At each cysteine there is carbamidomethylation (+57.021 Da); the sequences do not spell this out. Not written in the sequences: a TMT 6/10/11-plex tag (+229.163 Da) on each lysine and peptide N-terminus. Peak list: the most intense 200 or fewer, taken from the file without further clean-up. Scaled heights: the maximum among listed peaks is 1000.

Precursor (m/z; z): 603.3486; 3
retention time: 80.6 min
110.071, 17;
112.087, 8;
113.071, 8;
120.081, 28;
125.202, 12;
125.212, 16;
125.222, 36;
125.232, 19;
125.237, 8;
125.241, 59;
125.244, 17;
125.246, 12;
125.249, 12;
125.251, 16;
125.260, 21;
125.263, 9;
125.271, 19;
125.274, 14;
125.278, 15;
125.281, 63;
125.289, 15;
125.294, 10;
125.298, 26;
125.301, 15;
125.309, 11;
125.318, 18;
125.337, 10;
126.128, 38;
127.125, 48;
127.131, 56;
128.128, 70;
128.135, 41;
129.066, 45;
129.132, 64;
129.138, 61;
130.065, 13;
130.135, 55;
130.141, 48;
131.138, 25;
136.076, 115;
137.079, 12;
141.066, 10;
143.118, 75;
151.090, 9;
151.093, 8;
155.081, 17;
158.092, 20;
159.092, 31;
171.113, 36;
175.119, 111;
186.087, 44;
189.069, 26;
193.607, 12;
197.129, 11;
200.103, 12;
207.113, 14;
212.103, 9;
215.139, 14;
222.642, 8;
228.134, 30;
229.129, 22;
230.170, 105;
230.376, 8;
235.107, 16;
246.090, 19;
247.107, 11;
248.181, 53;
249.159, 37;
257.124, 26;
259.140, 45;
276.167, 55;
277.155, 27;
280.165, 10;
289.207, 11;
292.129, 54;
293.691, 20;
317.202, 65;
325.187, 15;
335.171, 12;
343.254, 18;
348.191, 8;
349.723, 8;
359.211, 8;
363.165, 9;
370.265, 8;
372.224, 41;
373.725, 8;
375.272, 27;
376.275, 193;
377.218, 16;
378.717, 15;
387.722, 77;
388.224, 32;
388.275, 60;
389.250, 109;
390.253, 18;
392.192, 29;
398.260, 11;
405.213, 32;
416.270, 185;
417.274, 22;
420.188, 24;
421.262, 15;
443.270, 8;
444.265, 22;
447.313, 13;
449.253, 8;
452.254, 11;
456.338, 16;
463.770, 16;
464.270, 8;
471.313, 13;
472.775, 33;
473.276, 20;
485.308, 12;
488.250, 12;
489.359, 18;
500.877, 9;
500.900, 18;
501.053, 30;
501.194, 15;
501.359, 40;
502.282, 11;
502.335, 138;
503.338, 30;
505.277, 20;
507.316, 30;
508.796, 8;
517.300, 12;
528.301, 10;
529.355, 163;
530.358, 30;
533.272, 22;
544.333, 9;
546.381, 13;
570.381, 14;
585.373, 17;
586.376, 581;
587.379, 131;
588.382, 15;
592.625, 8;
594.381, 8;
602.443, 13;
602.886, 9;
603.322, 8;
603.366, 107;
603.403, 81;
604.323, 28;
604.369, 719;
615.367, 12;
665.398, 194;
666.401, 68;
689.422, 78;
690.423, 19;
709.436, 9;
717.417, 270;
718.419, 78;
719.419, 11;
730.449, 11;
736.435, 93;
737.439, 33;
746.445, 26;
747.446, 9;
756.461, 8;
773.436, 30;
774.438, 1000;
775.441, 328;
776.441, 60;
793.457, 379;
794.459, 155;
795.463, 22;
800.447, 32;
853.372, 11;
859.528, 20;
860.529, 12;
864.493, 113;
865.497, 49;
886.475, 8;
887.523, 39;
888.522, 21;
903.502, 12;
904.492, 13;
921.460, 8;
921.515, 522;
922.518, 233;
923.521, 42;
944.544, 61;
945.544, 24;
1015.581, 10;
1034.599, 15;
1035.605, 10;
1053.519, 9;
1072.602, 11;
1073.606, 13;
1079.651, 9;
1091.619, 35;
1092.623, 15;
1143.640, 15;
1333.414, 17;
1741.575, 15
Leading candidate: SVIGMGIGAGAYILTR
Match probability: 0.99
Other candidates: none in contention
Share of listed intensity explained: 72%; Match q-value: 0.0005; Protein match: N-myc downstream regulated 1a (NDRG1, A0A8C4ZP27); Species: Gadus morhua; Observed mass: 1807.024 Da; Stretches of unproven order: none
Assigned peaks: 112.087 [imm(R-NH3)], 126.128 [reporter ion], 127.125 [reporter ion], 127.131 [reporter ion], 128.128 [reporter ion], 128.135 [reporter ion], 129.066 [int. GA], 129.132 [reporter ion], 129.138 [reporter ion], 130.135 [reporter ion], 130.141 [reporter ion], 131.138 [reporter ion], 136.076 [imm(Y)], 137.079 [imm(Y) isotope], 143.118 [int. IG-CO], 158.092 [y1-NH3], 171.113 [int. IG], 175.119 [y1], 186.087 [int. GAG], 189.069 [int. GM], 197.129 [int. LT-H2O], 200.103 [int. AGA], 207.113 [int. AY-CO], 215.139 [int. LT], 228.134 [int. GIG], 230.170 [whole tag], 235.107 [int. AY], 246.090 [int. GMG], 249.159 [int. YI-CO], 257.124 [int. GAGA], 259.140 [y2-NH3], 276.167 [y2], 277.155 [int. YI], 289.207 [a1], 292.129 [int. GAY], 317.202 [b1], 348.191 [int. AYI], 363.165 [int. AGAY], 372.224 [y3-NH3], 388.275 [a2], 389.250 [y3], 390.253 [y3 isotope], 398.260 [b2-H2O], 405.213 [int. GAYI], 416.270 [b2], 417.274 [b2 isotope], 452.254 [y9-H2O++], 485.308 [y4-NH3], 501.359 [a3], 502.335 [y4], 503.338 [y4 isotope], 508.796 [y10-H2O++], 529.355 [b3], 530.358 [b3 isotope], 586.376 [b4], 587.379 [b4 isotope], 588.382 [b4 2nd isotope], 665.398 [y5], 666.401 [y5 isotope], 689.422 [a5], 690.423 [a5 isotope], 717.417 [b5], 718.419 [b5 isotope], 719.419 [b5 2nd isotope], 736.435 [y6], 737.439 [y6 isotope], 746.445 [a6], 747.446 [a6 isotope], 774.438 [b6], 775.441 [b6 isotope], 776.441 [b6 2nd isotope], 793.457 [y7], 794.459 [y7 isotope], 795.463 [y7 2nd isotope], 859.528 [a7], 860.529 [a7 isotope], 864.493 [y8], 865.497 [y8 isotope], 887.523 [b7], 888.522 [b7 isotope], 903.502 [y9-H2O], 904.492 [y9-NH3], 921.515 [y9], 922.518 [y9 isotope], 923.521 [y9 2nd isotope], 944.544 [b8], 945.544 [b8 isotope], 1015.581 [b9], 1034.599 [y10], 1035.605 [y10 isotope], 1072.602 [b10], 1073.606 [y11-H2O], 1091.619 [y11], 1092.623 [y11 isotope], 1143.640 [b11]

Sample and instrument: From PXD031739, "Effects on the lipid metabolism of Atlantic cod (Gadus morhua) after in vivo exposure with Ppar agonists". Source organism: Gadus morhua. Digestion of the proteins employed trypsin. Spectra were recorded on Q Exactive using HCD fragmentation.